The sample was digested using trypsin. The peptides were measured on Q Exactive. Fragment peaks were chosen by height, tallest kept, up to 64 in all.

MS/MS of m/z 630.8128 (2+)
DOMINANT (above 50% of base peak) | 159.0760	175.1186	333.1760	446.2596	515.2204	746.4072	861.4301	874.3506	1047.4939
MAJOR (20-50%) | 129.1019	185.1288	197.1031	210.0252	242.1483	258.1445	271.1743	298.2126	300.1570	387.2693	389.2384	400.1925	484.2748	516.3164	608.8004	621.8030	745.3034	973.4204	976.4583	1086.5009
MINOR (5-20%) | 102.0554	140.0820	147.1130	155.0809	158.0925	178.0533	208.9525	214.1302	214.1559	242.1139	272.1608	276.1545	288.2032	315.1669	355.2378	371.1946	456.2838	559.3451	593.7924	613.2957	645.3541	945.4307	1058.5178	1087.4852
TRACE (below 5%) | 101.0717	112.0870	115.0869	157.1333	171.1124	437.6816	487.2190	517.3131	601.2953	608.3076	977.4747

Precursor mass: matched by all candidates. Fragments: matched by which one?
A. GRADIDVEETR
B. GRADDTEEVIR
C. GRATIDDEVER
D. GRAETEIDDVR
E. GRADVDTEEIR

B - GRADDTEEVIR.

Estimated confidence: high
Assignments:
  175.1186 y1
  515.2204 b5
  746.4072 y6
  874.3506 b8
  1047.4939 y9
  861.4301 y7
  973.4204 b9
  400.1925 b4
  197.1031 b2-NH3
  387.2693 y3
  1086.5009 b10
  516.3164 y4
  745.3034 b7
  271.1743 y2-NH3
  621.8030 prec-H2O²⁺
  976.4583 y8
  593.7924 y10-NH3²⁺
  214.1302 b2
  645.3541 y5
  158.0925 y1-NH3
  945.4307 a9
  102.0554 imm(E)
  288.2032 y2
  437.6816 b8²⁺
  112.0870 imm(R-NH3)
  487.2190 b9²⁺